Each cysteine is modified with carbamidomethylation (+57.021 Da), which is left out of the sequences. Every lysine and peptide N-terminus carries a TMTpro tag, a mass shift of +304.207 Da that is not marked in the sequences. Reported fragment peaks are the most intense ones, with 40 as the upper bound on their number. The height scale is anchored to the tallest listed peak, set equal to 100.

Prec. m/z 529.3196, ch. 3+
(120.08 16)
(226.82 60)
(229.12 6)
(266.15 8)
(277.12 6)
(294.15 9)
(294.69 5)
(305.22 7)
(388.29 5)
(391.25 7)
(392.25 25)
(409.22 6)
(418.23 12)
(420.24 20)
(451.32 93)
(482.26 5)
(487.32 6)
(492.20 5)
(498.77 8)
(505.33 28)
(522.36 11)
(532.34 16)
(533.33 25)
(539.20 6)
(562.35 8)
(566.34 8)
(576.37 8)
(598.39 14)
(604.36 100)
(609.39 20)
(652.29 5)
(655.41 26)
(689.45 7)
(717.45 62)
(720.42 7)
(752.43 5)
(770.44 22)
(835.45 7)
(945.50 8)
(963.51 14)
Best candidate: DIALVDGFK 0.99
PTMs: only the fixed ones
Error: -0.2 ppm
Share of listed intensity explained: 64%
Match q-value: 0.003
Taxon: Bdellovibrio bacteriovorus
Measured neutral mass: 1584.937 Da
Order taken from the database: none
Fragment ions: b3+ 604.36, y1+ 451.32, b4+ 717.45, a2+ 505.33, y3+ 655.41, a1+ 392.25, b2+ 533.33, y4+ 770.44, b1+ 420.24, Imm-F 120.08, y2+ 598.39, a3+ 576.37, cleaved tag 305.22, a4+ 689.45, y4-H2O+ 752.43

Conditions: Taxon: Bdellovibrio bacteriovorus HD100. Experimental condition: strain: HD100 and K-12 MG1655; material: cell pellet; genotype: wild type; medium: Ca/HEPES buffer. The digestion used trypsin. Instrument: Orbitrap Fusion Lumos.